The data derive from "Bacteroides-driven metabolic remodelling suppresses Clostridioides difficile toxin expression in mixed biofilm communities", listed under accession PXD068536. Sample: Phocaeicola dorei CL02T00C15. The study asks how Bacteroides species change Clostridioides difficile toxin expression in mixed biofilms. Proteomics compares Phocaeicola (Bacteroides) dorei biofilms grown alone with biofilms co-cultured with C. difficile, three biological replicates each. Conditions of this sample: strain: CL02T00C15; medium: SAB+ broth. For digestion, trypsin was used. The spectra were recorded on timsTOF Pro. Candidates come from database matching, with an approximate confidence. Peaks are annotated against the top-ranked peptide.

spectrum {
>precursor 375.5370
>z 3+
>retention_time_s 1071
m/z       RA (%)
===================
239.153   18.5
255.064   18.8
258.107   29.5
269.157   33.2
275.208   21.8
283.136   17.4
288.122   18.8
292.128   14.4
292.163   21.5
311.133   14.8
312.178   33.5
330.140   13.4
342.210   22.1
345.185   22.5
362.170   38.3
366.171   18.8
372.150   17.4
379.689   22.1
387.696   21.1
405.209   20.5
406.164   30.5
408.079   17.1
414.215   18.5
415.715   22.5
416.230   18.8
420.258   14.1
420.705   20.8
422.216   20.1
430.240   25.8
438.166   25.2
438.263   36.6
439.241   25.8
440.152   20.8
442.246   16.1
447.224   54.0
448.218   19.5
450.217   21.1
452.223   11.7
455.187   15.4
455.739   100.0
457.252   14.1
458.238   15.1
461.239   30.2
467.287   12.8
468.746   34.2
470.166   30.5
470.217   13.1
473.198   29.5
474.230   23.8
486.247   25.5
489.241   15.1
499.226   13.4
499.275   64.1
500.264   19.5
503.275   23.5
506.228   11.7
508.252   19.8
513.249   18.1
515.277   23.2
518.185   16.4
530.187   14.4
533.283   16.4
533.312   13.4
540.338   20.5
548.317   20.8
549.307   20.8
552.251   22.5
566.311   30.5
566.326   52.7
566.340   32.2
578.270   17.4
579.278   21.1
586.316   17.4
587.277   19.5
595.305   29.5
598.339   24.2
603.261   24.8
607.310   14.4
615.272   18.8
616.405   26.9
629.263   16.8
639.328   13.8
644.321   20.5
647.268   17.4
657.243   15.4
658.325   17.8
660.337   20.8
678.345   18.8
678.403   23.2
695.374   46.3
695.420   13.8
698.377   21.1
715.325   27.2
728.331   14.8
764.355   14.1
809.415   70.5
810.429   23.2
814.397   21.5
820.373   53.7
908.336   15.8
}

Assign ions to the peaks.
{"275.208": "y2 +KK", "438.263": "y3 +Y", "566.326": "y4 +Q", "695.374": "y5 +E", "809.415": "y6 +N", "405.209": "y6^2", "455.739": "y7^2 +T", "420.258": "y3-H2O", "548.317": "y4-H2O", "549.307": "y4-NH3", "678.345": "y5-NH3", "447.224": "y7-NH3^2", "503.275": "y8-H2O^2"}

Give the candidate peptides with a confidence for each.
TLTNEQYKK, firm, 99%

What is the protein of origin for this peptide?
Uncharacterized protein (FSA04_00345, A0A5C6LIX2), residues 92 to 100 (other genes whose proteins hold it: 1).

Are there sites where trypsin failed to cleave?
1 (after K8).

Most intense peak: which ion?
Assignment for m/z 455.739: y7^2, i.e. the last 7 residues (TNEQYKK), charge 2+.